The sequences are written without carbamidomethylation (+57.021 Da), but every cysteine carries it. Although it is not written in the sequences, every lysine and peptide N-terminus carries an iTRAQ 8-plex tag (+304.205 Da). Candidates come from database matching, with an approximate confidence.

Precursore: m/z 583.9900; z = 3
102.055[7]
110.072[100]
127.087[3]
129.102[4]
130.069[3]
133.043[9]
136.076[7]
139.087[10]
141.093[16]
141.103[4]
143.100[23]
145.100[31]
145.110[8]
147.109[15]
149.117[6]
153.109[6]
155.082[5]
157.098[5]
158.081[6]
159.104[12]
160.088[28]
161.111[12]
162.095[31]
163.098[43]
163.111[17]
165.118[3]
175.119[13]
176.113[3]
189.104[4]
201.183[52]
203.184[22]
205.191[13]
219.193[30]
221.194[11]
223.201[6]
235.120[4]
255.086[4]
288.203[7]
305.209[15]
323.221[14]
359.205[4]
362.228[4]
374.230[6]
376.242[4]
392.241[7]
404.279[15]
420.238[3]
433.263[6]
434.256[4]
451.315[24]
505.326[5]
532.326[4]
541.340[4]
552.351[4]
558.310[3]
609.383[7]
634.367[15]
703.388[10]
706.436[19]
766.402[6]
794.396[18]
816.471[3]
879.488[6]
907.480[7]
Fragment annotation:
  102.055 immonium E
  110.072 immonium H
  133.043 immonium C(cam)
  305.209 whole tag
  392.241 b1
  451.315 y1
  505.326 b2
  609.383 y3
  634.367 b3
  706.436 y4
  766.402 a4
  794.396 b4
  879.488 a5
  907.480 b5
Possible identities:
1. SLECLHPGTK | high, 90%
Elemental formula: C62[13C]14H128N20[15N]2O22S
Protein match: Complement factor I (CFI, P05156)

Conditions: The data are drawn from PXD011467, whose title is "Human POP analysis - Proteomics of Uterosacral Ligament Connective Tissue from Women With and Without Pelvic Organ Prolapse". Material from Homo sapiens was analysed. The sample: material: uterosacral ligament connective tissue. Digested with trypsin. Instrument: Q Exactive.